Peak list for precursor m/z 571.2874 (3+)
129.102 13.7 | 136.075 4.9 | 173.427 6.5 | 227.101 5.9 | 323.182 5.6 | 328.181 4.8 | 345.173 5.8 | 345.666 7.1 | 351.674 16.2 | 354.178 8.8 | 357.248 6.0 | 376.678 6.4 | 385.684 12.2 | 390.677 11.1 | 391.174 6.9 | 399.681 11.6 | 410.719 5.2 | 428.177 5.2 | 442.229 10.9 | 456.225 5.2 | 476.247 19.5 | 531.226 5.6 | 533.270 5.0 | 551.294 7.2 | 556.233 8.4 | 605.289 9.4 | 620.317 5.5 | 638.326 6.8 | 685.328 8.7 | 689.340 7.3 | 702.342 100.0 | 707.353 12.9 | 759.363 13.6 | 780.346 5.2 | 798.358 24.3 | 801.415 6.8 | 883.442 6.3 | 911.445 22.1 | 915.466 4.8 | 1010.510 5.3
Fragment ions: y4 at 476.247 | y5 +E at 605.289 | y6 +P at 702.342 | y6 2+ at 351.674 | y7 +V at 801.415 | b2 +[Carbamidomethyl]-HK at 323.182 | b4 +EV at 551.294 | b5 +S at 638.326 | b6 +C[Carbamidomethyl] at 798.358 | b6 2+ at 399.681 | b7 +L at 911.445 | b7 2+ at 456.225 | b8 +V at 1010.510 | y1-H2O at 129.102 | b5-H2O at 620.317 | b6-H2O at 780.346 | b6-H2O 2+ at 390.677 | a7 at 883.442 | internal PE at 227.101 | internal PESN at 428.177 | internal PESNQ at 556.233
Candidate: [Carbamidomethyl]-HKEVSC[Carbamidomethyl]LVPESNQK (likely)
Precursor neutral mass: 1710.840 Da

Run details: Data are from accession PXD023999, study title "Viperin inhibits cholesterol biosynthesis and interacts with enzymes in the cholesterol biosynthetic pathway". Origin (species): Homo sapiens. The study asks how the antiviral protein viperin affects cholesterol biosynthesis and which proteins it binds. FLAG-tagged viperin or empty vector was expressed in HEK293T cells, and anti-FLAG immunoprecipitates were analysed by label-free proteomics in triplicate to define the viperin interactome. Experimental condition: strain: HEK293T; material: cells; genotype: 3x-FLAG-viperin overexpression; treatment: anti-FLAG pull-down; extract: anti-FLAG immunoprecipitation. Digested with trypsin. Mass spectrometer: Orbitrap Fusion. Fragmentation method: HCD.